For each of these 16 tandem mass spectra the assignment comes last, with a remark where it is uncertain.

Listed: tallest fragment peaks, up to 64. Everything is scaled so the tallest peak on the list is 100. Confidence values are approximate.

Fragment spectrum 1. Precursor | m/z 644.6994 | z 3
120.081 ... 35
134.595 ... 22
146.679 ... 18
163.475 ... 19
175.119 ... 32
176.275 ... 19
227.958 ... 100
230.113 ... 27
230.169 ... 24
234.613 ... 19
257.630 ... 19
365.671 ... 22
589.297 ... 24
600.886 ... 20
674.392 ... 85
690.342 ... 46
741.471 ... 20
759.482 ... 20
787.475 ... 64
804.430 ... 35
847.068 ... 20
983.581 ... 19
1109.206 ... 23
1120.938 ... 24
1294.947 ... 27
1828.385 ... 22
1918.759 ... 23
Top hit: (tmt)-TITEILTQLTGEIDR (90%)
Formula: C81[13C]4H147N20[15N]O29 | Bonds covered: 5 of 14 | Organism: Drosophila melanogaster | Observed mass: 1931.076 Da | Residues the ladder does not order: T1-E4, L6-L9, G11-D14
Fragment matches: y1 at 175.119, whole tag at 230.169, y5 at 589.297, b4 at 674.392, y6 at 690.342, a5 at 759.482, b5 at 787.475

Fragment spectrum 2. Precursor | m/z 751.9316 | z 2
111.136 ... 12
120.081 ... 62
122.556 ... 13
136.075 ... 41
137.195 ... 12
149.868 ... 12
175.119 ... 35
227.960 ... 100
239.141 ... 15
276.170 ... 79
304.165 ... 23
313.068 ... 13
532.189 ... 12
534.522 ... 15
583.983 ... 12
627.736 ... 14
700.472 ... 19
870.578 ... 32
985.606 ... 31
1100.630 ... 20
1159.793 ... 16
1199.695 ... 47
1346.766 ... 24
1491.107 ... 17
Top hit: no reliable match
Observed mass: 1501.849 Da

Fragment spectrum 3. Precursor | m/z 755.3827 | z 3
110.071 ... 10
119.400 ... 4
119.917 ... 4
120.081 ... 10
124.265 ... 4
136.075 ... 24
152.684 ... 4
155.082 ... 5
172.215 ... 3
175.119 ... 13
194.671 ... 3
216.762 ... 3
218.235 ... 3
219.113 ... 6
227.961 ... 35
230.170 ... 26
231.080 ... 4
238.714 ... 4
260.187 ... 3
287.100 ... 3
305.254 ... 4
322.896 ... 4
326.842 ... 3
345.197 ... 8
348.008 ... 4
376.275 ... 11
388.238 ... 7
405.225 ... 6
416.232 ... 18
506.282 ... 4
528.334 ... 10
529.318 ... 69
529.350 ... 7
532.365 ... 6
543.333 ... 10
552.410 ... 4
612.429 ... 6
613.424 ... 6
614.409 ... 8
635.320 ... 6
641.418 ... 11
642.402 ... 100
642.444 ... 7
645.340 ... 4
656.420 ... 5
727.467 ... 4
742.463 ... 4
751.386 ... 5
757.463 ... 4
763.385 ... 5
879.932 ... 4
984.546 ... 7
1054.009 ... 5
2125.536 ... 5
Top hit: (tmt)-FEEQPDYMYLRQLFR (65%)
Observed mass: 2263.126 Da
Fragment matches: immonium F at 120.081, immonium Y at 136.075, y1 at 175.119, whole tag at 230.170, b2 at 506.282, b3 at 635.320, y9^2+ at 645.340, y11^2+ at 751.386, b4 at 763.385, y13^2+ at 879.932

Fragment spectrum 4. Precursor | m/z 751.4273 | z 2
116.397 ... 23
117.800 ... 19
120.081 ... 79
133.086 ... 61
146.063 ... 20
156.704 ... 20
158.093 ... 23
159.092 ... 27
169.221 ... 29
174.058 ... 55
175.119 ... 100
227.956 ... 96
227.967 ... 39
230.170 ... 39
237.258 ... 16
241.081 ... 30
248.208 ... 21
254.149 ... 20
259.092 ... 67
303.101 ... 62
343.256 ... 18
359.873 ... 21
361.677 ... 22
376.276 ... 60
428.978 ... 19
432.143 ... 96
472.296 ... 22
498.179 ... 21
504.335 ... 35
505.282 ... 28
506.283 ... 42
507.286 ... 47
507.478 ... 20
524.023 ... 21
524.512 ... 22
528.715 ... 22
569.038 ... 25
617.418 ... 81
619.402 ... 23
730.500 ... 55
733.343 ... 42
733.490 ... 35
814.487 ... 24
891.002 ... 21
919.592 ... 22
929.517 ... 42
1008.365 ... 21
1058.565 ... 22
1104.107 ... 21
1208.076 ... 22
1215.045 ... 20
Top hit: (ac)-MEELNIILQK(tmt) (90%)
Formula: C64[13C]4H117N14[15N]O20S | Bonds covered: 7 of 9 | Organism: Drosophila melanogaster | Observed mass: 1500.840 Da | Residues the ladder does not order: L4-I6
Fragment matches: a1 at 146.063, b1 at 174.058, whole tag at 230.170, b2 at 303.101, y1 at 376.276, b3 at 432.143, y2 at 504.335, y3 at 617.418, y4 at 730.500

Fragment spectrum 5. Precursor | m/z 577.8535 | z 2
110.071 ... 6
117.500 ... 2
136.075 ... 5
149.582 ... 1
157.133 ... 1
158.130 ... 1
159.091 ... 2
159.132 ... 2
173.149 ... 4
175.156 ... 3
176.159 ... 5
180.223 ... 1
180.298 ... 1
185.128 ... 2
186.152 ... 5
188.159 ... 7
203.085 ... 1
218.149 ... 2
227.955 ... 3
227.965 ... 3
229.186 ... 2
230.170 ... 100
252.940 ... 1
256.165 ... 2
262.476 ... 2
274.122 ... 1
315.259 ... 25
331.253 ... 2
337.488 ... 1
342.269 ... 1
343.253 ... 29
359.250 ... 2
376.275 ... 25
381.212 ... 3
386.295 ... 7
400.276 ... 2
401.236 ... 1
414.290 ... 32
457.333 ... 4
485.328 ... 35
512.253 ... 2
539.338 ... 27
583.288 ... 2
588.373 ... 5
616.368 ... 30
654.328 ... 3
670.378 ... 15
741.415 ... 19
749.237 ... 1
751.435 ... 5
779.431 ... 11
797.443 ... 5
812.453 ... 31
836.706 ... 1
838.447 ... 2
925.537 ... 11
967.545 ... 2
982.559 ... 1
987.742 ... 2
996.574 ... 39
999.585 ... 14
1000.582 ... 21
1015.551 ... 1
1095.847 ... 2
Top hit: unknown
Observed mass: 1153.692 Da

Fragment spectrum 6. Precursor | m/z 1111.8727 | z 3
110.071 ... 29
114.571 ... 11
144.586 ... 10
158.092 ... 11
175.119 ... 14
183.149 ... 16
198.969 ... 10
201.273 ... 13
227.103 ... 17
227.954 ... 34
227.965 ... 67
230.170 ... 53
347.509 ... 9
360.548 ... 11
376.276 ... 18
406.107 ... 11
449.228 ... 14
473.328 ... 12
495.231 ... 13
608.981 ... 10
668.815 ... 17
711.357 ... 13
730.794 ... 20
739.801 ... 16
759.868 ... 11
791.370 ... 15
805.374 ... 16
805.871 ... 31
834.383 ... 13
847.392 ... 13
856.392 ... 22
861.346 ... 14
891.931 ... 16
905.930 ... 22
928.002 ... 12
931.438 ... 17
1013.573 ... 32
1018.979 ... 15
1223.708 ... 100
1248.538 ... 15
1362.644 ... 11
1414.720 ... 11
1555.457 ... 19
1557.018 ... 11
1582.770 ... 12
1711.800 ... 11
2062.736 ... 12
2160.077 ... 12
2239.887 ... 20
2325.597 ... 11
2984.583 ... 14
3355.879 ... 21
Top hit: no confident match
Observed mass: 3332.596 Da

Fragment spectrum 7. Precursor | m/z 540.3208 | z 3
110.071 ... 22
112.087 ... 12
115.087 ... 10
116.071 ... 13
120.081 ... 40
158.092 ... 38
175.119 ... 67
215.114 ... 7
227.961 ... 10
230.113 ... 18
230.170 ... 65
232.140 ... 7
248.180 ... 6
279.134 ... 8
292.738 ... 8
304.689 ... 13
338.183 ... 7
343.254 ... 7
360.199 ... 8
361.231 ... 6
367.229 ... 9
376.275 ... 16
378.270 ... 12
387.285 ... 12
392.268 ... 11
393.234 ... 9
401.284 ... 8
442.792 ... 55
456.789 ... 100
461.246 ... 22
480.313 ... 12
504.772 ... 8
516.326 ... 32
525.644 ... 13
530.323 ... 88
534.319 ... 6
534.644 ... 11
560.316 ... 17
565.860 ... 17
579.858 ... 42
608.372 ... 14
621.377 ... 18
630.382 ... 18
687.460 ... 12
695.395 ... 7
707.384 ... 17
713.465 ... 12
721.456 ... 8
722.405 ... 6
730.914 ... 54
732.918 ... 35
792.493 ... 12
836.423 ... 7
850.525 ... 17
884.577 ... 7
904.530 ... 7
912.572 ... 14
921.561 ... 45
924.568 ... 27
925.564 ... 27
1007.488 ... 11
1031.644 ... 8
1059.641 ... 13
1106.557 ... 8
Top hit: (tmt)-LDLVITAADRFR (25%)
Observed mass: 1617.941 Da
Fragment matches: immonium R-NH3 at 112.087, immonium F at 120.081, y1-NH3 at 158.092, y1 at 175.119, whole tag at 230.170, b1 at 343.254, p-H2O^3+ at 534.319, p-NH3^3+ at 534.644, y7 at 836.423, b6 at 884.577

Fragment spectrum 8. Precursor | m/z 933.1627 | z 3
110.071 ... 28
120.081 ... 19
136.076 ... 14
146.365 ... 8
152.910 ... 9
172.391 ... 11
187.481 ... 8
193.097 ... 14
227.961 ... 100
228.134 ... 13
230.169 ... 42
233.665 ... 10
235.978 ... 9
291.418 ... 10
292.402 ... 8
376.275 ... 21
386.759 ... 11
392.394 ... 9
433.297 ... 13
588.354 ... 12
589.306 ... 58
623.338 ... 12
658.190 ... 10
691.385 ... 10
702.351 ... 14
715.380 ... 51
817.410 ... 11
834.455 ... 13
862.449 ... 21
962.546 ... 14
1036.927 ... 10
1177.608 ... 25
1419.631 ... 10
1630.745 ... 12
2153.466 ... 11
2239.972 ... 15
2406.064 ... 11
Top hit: (tmt)-RTEIEGFDPEFTAITGLNGSGK(tmt) (90%)
Formula: C118[13C]8H199N29[15N]2O40 | Bonds covered: 5 of 21 | Observed mass: 2796.466 Da | Residues the ladder does not order: R1-D8, P9-E10, F11-I14, T15-S20
Fragment matches: immonium F at 120.081, whole tag at 230.169, y1 at 376.275, y2 at 433.297, b8^2+ at 589.306, b10^2+ at 702.351, b12-H2O^2+ at 817.410, y8 at 962.546, b8 at 1177.608

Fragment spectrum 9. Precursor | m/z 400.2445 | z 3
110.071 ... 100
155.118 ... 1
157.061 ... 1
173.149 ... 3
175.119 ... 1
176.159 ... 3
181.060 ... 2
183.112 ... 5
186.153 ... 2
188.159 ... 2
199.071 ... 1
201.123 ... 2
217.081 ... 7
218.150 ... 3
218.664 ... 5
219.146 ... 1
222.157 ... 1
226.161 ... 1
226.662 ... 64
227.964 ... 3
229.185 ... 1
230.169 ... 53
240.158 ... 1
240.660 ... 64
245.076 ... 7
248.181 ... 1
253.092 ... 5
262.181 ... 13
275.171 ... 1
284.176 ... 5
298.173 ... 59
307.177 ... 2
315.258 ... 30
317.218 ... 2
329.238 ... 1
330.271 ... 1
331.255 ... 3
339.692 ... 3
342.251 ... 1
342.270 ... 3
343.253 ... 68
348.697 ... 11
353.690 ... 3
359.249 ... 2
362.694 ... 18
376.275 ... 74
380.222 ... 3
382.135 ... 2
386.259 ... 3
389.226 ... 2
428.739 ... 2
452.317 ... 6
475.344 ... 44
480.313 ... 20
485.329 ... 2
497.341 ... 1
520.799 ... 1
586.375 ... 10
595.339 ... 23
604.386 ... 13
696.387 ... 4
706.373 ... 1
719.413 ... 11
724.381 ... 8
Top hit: not identified
Observed mass: 1197.712 Da

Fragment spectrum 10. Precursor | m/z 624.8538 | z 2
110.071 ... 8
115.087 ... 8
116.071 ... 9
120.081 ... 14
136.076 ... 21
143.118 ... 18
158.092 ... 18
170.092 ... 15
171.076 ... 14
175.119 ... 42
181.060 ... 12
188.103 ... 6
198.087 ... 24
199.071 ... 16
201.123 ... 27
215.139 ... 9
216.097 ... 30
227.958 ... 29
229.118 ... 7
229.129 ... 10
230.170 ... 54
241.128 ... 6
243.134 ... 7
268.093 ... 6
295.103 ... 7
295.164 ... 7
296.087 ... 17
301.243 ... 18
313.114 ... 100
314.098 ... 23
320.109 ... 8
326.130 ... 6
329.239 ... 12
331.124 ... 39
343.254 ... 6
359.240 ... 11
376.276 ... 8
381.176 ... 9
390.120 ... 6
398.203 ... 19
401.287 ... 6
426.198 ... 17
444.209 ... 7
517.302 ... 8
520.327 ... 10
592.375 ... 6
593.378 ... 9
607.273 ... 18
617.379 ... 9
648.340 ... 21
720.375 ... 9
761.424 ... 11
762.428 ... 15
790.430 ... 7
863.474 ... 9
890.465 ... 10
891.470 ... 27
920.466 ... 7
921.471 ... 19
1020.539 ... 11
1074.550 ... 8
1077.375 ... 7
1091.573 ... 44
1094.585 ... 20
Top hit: (tmt)-VMGMLELAR (80%)
Observed mass: 1247.693 Da
Fragment matches: y1-NH3 at 158.092, y1 at 175.119, y2-NH3 at 229.129, whole tag at 230.170, a1 at 301.243, b1 at 329.239, y3 at 359.240, b3 at 517.302, b4 at 648.340, b5 at 761.424, b6 at 890.465, y8 at 920.466

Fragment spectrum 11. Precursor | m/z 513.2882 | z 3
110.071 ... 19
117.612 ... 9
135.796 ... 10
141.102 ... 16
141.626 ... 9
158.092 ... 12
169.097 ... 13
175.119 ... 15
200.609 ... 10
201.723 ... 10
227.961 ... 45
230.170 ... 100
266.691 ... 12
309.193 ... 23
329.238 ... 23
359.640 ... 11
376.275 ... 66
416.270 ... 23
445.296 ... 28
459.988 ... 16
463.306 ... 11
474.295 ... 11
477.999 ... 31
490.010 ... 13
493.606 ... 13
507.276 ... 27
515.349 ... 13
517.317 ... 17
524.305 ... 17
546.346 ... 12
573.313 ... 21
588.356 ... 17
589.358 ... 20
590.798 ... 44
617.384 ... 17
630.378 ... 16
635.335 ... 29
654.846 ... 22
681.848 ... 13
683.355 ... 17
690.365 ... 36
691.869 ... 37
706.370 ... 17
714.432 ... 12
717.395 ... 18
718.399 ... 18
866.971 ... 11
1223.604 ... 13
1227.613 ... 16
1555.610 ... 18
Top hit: (tmt)-YNQANADRK(tmt) (90%)
Formula: C60[13C]8H110N18[15N]2O20 | Bonds covered: 6 of 8 | Organism: Drosophila melanogaster | Observed mass: 1536.843 Da | Residues the ladder does not order: N5-D7
Fragment matches: whole tag at 230.170, y2^2+ at 266.691, y1 at 376.275, b2 at 507.276, y2-NH3 at 515.349, y8^2+ at 573.313, y3-NH3 at 630.378, b3 at 635.335, b4 at 706.370

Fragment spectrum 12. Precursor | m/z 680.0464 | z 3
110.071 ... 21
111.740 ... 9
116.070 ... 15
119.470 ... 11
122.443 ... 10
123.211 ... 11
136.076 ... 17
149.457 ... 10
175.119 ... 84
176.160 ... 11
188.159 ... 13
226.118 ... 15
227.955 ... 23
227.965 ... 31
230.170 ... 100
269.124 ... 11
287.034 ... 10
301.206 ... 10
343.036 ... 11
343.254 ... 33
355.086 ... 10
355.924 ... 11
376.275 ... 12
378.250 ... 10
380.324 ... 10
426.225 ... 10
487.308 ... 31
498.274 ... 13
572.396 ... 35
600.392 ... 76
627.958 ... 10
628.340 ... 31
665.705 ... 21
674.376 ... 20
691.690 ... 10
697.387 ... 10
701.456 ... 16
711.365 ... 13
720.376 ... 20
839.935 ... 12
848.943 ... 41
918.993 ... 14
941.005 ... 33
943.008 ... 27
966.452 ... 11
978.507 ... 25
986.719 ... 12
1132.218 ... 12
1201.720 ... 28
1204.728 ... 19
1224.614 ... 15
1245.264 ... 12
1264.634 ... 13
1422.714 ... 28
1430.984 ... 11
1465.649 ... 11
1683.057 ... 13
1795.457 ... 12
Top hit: (tmt)-ISGLPTGSTPNRPQVER (90%)
Formula: C84[13C]4H149N26[15N]O28 | Bonds covered: 6 of 16 | Organism: Drosophila melanogaster | Observed mass: 2037.117 Da | Residues the ladder does not order: S2-G3, P5-T9, P10-R12, P13-E16
Fragment matches: y1 at 175.119, whole tag at 230.170, b1 at 343.254, b3 at 487.308, y8^2+ at 498.274, a4 at 572.396, b4 at 600.392, y5 at 628.340, p-NH3^3+ at 674.376, b12-NH3^2+ at 697.387, y13-NH3^2+ at 711.365, y16-NH3^2+ at 839.935, y8-NH3 at 978.507

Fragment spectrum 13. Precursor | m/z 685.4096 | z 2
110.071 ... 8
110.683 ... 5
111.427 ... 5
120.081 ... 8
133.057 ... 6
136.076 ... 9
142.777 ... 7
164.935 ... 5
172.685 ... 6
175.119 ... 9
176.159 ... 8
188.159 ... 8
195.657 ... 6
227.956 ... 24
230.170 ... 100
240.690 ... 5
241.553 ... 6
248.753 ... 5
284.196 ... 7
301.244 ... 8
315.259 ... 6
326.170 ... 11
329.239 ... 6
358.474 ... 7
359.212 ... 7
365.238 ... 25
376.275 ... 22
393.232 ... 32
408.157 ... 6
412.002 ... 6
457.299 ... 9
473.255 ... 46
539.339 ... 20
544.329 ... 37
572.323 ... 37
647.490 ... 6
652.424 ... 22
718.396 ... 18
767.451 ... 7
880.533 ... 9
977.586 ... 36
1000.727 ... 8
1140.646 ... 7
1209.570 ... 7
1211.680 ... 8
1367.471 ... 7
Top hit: (tmt)-YPIDIYK(tmt) (95%)
Formula: C61[13C]8H106N10[15N]2O16 | Bonds covered: 6 of 6 | Organism: Drosophila melanogaster | Observed mass: 1368.805 Da | Residues the ladder does not order: none
Fragment matches: immonium Y at 136.076, whole tag at 230.170, internal-PID at 326.170, a1 at 365.238, y1 at 376.275, b1 at 393.232, y2 at 539.339, y3 at 652.424, b4 at 718.396, y4 at 767.451, y5 at 880.533, y6 at 977.586

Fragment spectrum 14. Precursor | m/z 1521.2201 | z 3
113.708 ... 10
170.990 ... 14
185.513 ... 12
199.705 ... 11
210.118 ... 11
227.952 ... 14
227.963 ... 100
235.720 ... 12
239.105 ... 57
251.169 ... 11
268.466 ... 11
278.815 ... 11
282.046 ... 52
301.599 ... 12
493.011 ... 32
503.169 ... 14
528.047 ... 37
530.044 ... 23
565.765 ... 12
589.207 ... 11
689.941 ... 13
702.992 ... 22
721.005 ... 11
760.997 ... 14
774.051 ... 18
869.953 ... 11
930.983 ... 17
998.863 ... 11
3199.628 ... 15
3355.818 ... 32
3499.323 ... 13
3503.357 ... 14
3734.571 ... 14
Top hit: not identified
Observed mass: 4560.638 Da

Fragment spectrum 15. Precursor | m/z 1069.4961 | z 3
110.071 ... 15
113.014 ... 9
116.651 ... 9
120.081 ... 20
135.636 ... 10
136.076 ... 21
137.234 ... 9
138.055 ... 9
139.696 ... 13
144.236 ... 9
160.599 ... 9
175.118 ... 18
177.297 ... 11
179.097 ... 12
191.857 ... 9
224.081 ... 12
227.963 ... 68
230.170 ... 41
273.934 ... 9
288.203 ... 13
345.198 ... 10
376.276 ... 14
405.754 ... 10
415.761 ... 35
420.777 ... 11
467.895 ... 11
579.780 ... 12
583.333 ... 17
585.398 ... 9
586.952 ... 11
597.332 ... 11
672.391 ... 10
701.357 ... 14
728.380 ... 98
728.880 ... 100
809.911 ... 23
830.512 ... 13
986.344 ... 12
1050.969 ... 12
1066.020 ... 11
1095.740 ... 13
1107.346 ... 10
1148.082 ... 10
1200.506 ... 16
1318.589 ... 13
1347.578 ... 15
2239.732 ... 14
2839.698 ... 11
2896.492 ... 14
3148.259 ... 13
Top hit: (tmt)-K(tmt)QDFSEFDYIFGM(ox)DEDNM(ox)SELR (85%)
Formula: C134[13C]8H210N30[15N]2O48S2 | Bonds covered: 6 of 21 | Organism: Drosophila melanogaster | Observed mass: 3205.466 Da | Residues the ladder does not order: K1-D3, F4-E6, F7-D8, I10-E20
Fragment matches: immonium F at 120.081, immonium Y at 136.076, y1 at 175.118, whole tag at 230.170, y2 at 288.203, b3^2+ at 415.761, b6^2+ at 597.332, y6-CH4SO at 701.357, b8^2+ at 728.380, b8^2+ isotope at 728.880, b9^2+ at 809.911, b3 at 830.512

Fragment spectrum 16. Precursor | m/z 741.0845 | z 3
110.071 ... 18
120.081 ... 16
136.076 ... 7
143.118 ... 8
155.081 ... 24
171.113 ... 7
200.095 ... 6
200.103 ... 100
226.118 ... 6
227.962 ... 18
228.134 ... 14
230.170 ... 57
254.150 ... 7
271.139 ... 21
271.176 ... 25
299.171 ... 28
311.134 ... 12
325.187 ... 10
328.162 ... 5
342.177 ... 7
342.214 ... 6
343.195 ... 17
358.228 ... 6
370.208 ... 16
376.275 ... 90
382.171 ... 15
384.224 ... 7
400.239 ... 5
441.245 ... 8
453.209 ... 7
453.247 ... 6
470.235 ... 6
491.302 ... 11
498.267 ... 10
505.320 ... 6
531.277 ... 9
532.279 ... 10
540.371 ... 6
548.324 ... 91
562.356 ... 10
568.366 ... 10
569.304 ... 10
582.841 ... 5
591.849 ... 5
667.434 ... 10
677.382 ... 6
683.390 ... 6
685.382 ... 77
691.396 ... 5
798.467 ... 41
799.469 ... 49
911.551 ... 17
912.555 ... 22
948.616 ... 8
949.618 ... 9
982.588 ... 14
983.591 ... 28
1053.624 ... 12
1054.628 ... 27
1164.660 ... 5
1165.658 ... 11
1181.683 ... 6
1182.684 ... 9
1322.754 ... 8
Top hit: no peptide assigned
Observed mass: 2220.232 Da

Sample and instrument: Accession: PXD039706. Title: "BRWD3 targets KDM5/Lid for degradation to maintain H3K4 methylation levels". The biological source of the sample is Drosophila melanogaster. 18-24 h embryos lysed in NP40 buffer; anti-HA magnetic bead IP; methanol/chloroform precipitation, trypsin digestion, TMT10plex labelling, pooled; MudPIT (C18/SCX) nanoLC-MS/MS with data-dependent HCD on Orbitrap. Experimental condition: material: embryos; time: 18-24 h after egg laying; extract: anti-HA immunoprecipitation; mixed conditions: BRWD3-HA IP and Oregon-R control IP, 3 replicates each. The protease here was trypsin. The instrument in this experiment was Orbitrap Fusion; ions were fragmented by HCD.